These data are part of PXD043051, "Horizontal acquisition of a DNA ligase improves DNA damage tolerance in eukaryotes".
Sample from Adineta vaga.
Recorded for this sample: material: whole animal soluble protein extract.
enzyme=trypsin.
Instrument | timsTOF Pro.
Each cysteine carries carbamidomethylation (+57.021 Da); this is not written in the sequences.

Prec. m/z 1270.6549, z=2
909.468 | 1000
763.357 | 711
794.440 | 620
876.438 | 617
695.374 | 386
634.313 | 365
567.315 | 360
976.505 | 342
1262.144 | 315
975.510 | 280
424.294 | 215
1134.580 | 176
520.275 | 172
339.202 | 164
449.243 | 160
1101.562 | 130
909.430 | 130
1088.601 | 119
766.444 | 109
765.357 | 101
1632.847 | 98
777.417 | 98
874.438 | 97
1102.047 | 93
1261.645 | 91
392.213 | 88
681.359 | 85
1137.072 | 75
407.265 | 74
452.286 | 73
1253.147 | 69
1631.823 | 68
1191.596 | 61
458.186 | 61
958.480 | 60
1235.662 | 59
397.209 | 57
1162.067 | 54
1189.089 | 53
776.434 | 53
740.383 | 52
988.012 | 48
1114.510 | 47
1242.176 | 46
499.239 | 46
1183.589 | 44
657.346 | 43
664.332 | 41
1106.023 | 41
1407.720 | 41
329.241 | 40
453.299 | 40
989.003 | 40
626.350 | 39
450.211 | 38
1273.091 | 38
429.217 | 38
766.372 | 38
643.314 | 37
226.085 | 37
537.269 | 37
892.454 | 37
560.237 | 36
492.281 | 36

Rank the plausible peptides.
GPIAIDQVDPQGNFIVIENAGSTGK, very high

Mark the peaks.
y4: 392.213
y6: 520.275
y7: 634.313
y8: 763.357
y9: 876.438
y10: 975.510
y11: 1088.601
y12: 1235.662
y16: 1631.823
y21(2+): 1101.562
y22(2+): 1137.072
b4: 339.202
b5: 452.286
b6: 567.315
b7: 695.374
b8: 794.440
b9: 909.468
b11: 1134.580
b12: 1191.596
y10-NH3: 958.480
b8-H2O: 776.434
b8-NH3: 777.417
a5: 424.294
a8: 766.444
precursor-H2O(2+): 1261.645
precursor-NH3(2+): 1262.144
int(DQVD): 458.186
y10+i: 976.505